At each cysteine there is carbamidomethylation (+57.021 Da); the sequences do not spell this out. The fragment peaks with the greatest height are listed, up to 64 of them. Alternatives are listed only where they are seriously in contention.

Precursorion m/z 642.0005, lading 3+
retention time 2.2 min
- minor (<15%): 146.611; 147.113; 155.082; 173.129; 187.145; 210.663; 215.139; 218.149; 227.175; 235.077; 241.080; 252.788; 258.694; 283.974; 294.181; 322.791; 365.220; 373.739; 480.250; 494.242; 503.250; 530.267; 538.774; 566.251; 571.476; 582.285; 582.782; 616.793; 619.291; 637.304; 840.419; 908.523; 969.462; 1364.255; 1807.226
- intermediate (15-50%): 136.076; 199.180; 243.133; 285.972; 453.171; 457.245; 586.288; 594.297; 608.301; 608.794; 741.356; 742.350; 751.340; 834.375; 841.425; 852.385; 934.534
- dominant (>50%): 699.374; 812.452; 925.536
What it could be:
1. EDHALANTFLLLEYFK (almost certain)
Modified residues: none
Formula: C91H134N20O26
Calculated monoisotopic mass: 1922.9778 Da
Explained intensity: 55%
Backbone bonds with an ion: 12 of 15
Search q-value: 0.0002
Residues whose order the peaks leave open: E1-A4
Fragment annotation:
mz,ion
136.08,immonium Y
147.11,y1
199.18,int LL-CO
215.14,int LE-CO
227.18,int LL
243.13,int LE
294.18,y2
453.17,b4
457.25,y3
566.25,b5
586.29,y4
619.29,b6-H2O
637.30,b6
699.37,y5
751.34,b7
812.45,y6
834.38,b8-H2O
852.39,b8
908.52,y7-NH3
925.54,y7

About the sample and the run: Sample conditions: organism: Helicobacter pylori. Protease: trypsin.